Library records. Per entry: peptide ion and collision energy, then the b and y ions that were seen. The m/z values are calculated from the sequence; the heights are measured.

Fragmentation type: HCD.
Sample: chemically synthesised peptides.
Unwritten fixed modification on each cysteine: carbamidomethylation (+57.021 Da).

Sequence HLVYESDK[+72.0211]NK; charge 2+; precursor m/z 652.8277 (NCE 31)
m_z=147.113 ab=12 assignment=y(1)
m_z=251.150 ab=100 assignment=b(2)
m_z=261.156 ab=14 assignment=y(2)
m_z=350.219 ab=26 assignment=b(3)
m_z=461.272 ab=16 assignment=y(3)
m_z=478.222 ab=2 assignment=y(7)²⁺
m_z=513.282 ab=6 assignment=b(4)
m_z=576.299 ab=5 assignment=y(4)
m_z=642.325 ab=7 assignment=b(5)
m_z=663.331 ab=14 assignment=y(5)
m_z=729.357 ab=2 assignment=b(6)
m_z=792.373 ab=12 assignment=y(6)
m_z=844.384 ab=6 assignment=b(7)
m_z=955.437 ab=39 assignment=y(7)
m_z=1044.500 ab=3 assignment=b(8)
m_z=1054.505 ab=64 assignment=y(8)
m_z=1158.543 ab=3 assignment=b(9)
m_z=1167.589 ab=20 assignment=y(9)

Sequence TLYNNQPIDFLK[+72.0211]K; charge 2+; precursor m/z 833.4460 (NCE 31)
m_z=147.113 ab=24 assignment=y(1)
m_z=215.139 ab=55 assignment=b(2)
m_z=347.229 ab=38 assignment=y(2)
m_z=378.202 ab=7 assignment=b(3)
m_z=460.313 ab=15 assignment=y(3)
m_z=466.776 ab=2 assignment=y(7)²⁺
m_z=492.245 ab=4 assignment=b(4)
m_z=587.827 ab=1 assignment=y(9)²⁺
m_z=606.288 ab=11 assignment=b(5)
m_z=607.381 ab=20 assignment=y(4)
m_z=644.848 ab=1 assignment=y(10)²⁺
m_z=722.408 ab=27 assignment=y(5)
m_z=734.347 ab=7 assignment=b(6)
m_z=760.393 ab=1 assignment=b(12)²⁺
m_z=831.400 ab=1 assignment=b(7)
m_z=835.492 ab=6 assignment=y(6)
m_z=932.545 ab=100 assignment=y(7)
m_z=1059.510 ab=3 assignment=b(9)
m_z=1060.604 ab=3 assignment=y(8)
m_z=1174.647 ab=15 assignment=y(9)
m_z=1206.579 ab=1 assignment=b(10)
m_z=1288.690 ab=11 assignment=y(10)
m_z=1319.663 ab=1 assignment=b(11)
m_z=1451.753 ab=5 assignment=y(11)

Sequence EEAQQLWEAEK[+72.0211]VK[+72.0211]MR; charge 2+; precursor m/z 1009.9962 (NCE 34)
m_z=175.119 ab=28 assignment=y(1)
m_z=259.092 ab=11 assignment=b(2)
m_z=306.159 ab=7 assignment=y(2)
m_z=330.130 ab=7 assignment=b(3)
m_z=506.276 ab=25 assignment=y(3)
m_z=586.247 ab=5 assignment=b(5)
m_z=605.344 ab=15 assignment=y(4)
m_z=699.331 ab=6 assignment=b(6)
m_z=805.460 ab=17 assignment=y(5)
m_z=934.503 ab=17 assignment=y(6)
m_z=945.475 ab=4 assignment=y(14)²⁺
m_z=1005.540 ab=43 assignment=y(7)
m_z=1134.582 ab=50 assignment=y(8)
m_z=1320.662 ab=100 assignment=y(9)
m_z=1433.746 ab=45 assignment=y(10)
m_z=1561.804 ab=23 assignment=y(11)

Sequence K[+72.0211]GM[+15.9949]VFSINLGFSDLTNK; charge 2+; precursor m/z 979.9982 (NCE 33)
m_z=147.113 ab=16 assignment=y(1)
m_z=258.145 ab=46 assignment=b(2)
m_z=261.156 ab=24 assignment=y(2)
m_z=362.203 ab=23 assignment=y(3)
m_z=405.180 ab=100 assignment=b(3)
m_z=475.287 ab=22 assignment=y(4)
m_z=504.249 ab=24 assignment=b(4)
m_z=590.314 ab=15 assignment=y(5)
m_z=651.317 ab=11 assignment=b(5)
m_z=677.346 ab=32 assignment=y(6)
m_z=738.349 ab=3 assignment=b(6)
m_z=824.415 ab=12 assignment=y(7)
m_z=881.436 ab=55 assignment=y(8)
m_z=965.476 ab=3 assignment=b(8)
m_z=994.520 ab=29 assignment=y(9)
m_z=1108.563 ab=51 assignment=y(10)
m_z=1221.647 ab=24 assignment=y(11)
m_z=1308.679 ab=50 assignment=y(12)
m_z=1455.748 ab=45 assignment=y(13)
m_z=1554.816 ab=11 assignment=y(14)
m_z=1758.873 ab=4 assignment=y(16)

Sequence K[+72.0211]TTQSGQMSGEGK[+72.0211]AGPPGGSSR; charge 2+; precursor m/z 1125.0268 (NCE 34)
m_z=175.119 ab=11 assignment=y(1)
m_z=262.151 ab=10 assignment=y(2)
m_z=302.171 ab=30 assignment=b(2)
m_z=349.183 ab=6 assignment=y(3)
m_z=403.219 ab=17 assignment=b(3)
m_z=406.204 ab=10 assignment=y(4)
m_z=463.226 ab=14 assignment=y(5)
m_z=531.277 ab=4 assignment=b(4)
m_z=560.279 ab=30 assignment=y(6)
m_z=618.309 ab=5 assignment=b(5)
m_z=657.331 ab=84 assignment=y(7)
m_z=675.331 ab=10 assignment=b(6)
m_z=714.353 ab=100 assignment=y(8)
m_z=768.354 ab=5 assignment=b(14)²⁺
m_z=785.390 ab=75 assignment=y(9)
m_z=803.389 ab=5 assignment=b(7)
m_z=985.506 ab=10 assignment=y(10)
m_z=1042.528 ab=50 assignment=y(11)
m_z=1171.570 ab=9 assignment=y(12)
m_z=1228.592 ab=42 assignment=y(13)
m_z=1264.547 ab=2 assignment=b(12)
m_z=1315.624 ab=62 assignment=y(14)
m_z=1446.664 ab=39 assignment=y(15)
m_z=1574.723 ab=6 assignment=y(16)
m_z=1631.744 ab=23 assignment=y(17)
m_z=1718.776 ab=27 assignment=y(18)
m_z=1846.835 ab=4 assignment=y(19)
m_z=1947.882 ab=5 assignment=y(20)

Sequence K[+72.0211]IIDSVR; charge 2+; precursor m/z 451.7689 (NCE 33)
m_z=175.119 ab=16 assignment=y(1)
m_z=274.187 ab=2 assignment=y(2)
m_z=314.207 ab=10 assignment=b(2)
m_z=361.219 ab=33 assignment=y(3)
m_z=427.292 ab=1 assignment=b(3)
m_z=476.246 ab=23 assignment=y(4)
m_z=589.330 ab=100 assignment=y(5)
m_z=702.414 ab=36 assignment=y(6)

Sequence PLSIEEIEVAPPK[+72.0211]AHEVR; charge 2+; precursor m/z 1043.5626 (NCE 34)
m_z=175.119 ab=23 assignment=y(1)
m_z=211.144 ab=11 assignment=b(2)
m_z=274.187 ab=6 assignment=y(2)
m_z=298.176 ab=21 assignment=b(3)
m_z=411.260 ab=7 assignment=b(4)
m_z=540.289 ab=10 assignment=y(4)
m_z=540.303 ab=10 assignment=b(5)
m_z=611.326 ab=4 assignment=y(5)
m_z=669.345 ab=19 assignment=b(6)
m_z=782.429 ab=6 assignment=b(7)
m_z=908.495 ab=7 assignment=y(7)
m_z=911.472 ab=12 assignment=b(8)
m_z=1005.548 ab=100 assignment=y(8)
m_z=1076.585 ab=53 assignment=y(9)
m_z=1175.653 ab=19 assignment=y(10)
m_z=1304.696 ab=39 assignment=y(11)
m_z=1417.780 ab=19 assignment=y(12)
m_z=1546.822 ab=9 assignment=y(13)
m_z=1675.865 ab=10 assignment=y(14)

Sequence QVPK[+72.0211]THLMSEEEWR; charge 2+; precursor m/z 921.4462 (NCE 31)
m_z=175.119 ab=47 assignment=y(1)
m_z=228.134 ab=14 assignment=b(2)
m_z=325.187 ab=2 assignment=b(3)
m_z=361.198 ab=30 assignment=y(2)
m_z=490.241 ab=5 assignment=y(3)
m_z=540.245 ab=1 assignment=y(8)²⁺
m_z=608.774 ab=8 assignment=y(9)²⁺
m_z=619.283 ab=9 assignment=y(4)
m_z=759.356 ab=6 assignment=y(11)²⁺
m_z=763.410 ab=1 assignment=b(6)
m_z=807.883 ab=100 assignment=y(12)²⁺
m_z=835.358 ab=8 assignment=y(6)
m_z=857.417 ab=12 assignment=y(13)²⁺
m_z=876.494 ab=6 assignment=b(7)
m_z=966.399 ab=21 assignment=y(7)
m_z=1079.483 ab=19 assignment=y(8)
m_z=1216.542 ab=12 assignment=y(9)
m_z=1317.589 ab=14 assignment=y(10)
m_z=1614.758 ab=30 assignment=y(12)

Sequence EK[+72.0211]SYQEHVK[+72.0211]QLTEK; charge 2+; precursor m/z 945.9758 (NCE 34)
m_z=147.113 ab=60 assignment=y(1)
m_z=276.155 ab=40 assignment=y(2)
m_z=330.166 ab=65 assignment=b(2)
m_z=377.203 ab=100 assignment=y(3)
m_z=417.198 ab=53 assignment=b(3)
m_z=490.287 ab=59 assignment=y(4)
m_z=618.346 ab=38 assignment=y(5)
m_z=637.307 ab=15 assignment=b(9)²⁺
m_z=701.336 ab=17 assignment=b(10)²⁺
m_z=737.880 ab=23 assignment=y(11)²⁺
m_z=781.396 ab=48 assignment=y(12)²⁺
m_z=818.462 ab=88 assignment=y(6)
m_z=917.530 ab=50 assignment=y(7)
m_z=974.421 ab=59 assignment=b(7)
m_z=1054.589 ab=97 assignment=y(8)
m_z=1073.490 ab=70 assignment=b(8)
m_z=1183.632 ab=51 assignment=y(9)
m_z=1273.606 ab=55 assignment=b(9)
m_z=1311.690 ab=44 assignment=y(10)
m_z=1401.664 ab=39 assignment=b(10)
m_z=1474.754 ab=22 assignment=y(11)
m_z=1561.786 ab=71 assignment=y(12)

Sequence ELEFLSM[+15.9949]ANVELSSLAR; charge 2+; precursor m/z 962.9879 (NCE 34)
m_z=175.119 ab=44 assignment=y(1)
m_z=243.134 ab=82 assignment=b(2)
m_z=246.156 ab=17 assignment=y(2)
m_z=359.240 ab=16 assignment=y(3)
m_z=372.177 ab=66 assignment=b(3)
m_z=446.272 ab=16 assignment=y(4)
m_z=519.245 ab=8 assignment=b(4)
m_z=533.304 ab=48 assignment=y(5)
m_z=646.388 ab=55 assignment=y(6)
m_z=775.431 ab=66 assignment=y(7)
m_z=874.499 ab=32 assignment=y(8)
m_z=988.542 ab=75 assignment=y(9)
m_z=1059.579 ab=100 assignment=y(10)
m_z=1206.615 ab=20 assignment=y(11)
m_z=1293.647 ab=65 assignment=y(12)
m_z=1406.731 ab=19 assignment=y(13)